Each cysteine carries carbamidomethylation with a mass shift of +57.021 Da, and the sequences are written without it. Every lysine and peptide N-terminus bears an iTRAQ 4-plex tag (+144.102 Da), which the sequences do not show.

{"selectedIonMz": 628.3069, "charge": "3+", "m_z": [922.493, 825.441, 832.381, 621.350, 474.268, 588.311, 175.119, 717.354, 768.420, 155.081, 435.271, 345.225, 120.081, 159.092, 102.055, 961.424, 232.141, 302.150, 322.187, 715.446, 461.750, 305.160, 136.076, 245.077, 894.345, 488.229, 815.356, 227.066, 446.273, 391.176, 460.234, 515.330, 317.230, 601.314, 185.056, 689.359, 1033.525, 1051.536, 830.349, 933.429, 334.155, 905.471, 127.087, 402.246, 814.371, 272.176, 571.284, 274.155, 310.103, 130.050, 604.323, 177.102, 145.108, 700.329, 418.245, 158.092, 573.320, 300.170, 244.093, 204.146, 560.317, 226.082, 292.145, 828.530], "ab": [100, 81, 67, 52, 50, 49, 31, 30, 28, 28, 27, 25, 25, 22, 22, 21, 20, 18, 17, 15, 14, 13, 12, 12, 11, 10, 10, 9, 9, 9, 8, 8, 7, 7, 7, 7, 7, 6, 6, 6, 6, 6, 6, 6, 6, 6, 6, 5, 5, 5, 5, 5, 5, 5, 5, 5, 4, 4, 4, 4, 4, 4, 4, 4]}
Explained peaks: 175.119 y1 +R, 322.187 y2 +F, 435.271 y3 +L, 621.350 y4 +W, 768.420 y5 +F, 825.441 y6 +G, 922.493 y7 +P, 461.750 y7(2+), 1051.536 y8 +E, 232.141 b1 +S, 345.225 b2 +L, 474.268 b3 +E, 588.311 b4 +N, 717.354 b5 +E, 832.381 b6 +D, 961.424 b7 +E, 158.092 y1-NH3, 305.160 y2-NH3, 418.245 y3-NH3, 604.323 y4-NH3, 905.471 y7-NH3, 1033.525 y8-H2O, 571.284 b4-NH3, 700.329 b5-NH3, 814.371 b6-H2O, 815.356 b6-NH3, 204.146 a1, 317.230 a2, 446.273 a3, 560.317 a4, 689.359 a5, 933.429 a7, 127.087 PG-CO internal, 155.081 PG internal, 226.082 EN-H2O internal, 227.066 ED-H2O internal, 244.093 EN internal, 245.077 ED internal, 272.176 WL-CO internal, 300.170 WL internal, 302.150 PGF internal, 334.155 FW internal, 391.176 GFW internal, 488.229 PGFW internal, 601.314 PGFWL internal, 102.055 Imm-E, 120.081 Imm-F, 159.092 Imm-W, 145.108 intact tag
Ranked matches:
1. SLENEDEPGFWLFR, secure, 99%
Modifications: only the fixed ones
Theoretical neutral mass: 1881.9019 Da
Error: -1.6 ppm
Explained intensity: 90%
Backbone bonds with an ion: 13 of 13
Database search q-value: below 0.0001
Protein match: Epididymal-specific lipocalin-8 (Lcn8, Q924P3)
Protein positions: 136-149
Taxon: Mus musculus
Neutral mass: 1881.899 Da
Order not fixed by the main ion series: none

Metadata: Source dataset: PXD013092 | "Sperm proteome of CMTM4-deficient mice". This one is from Mus musculus. Sample details: material: sperm; itraq mix: Cmtm4 knockout and wild type. The enzyme used for digestion was trypsin. Source instrument: Q Exactive.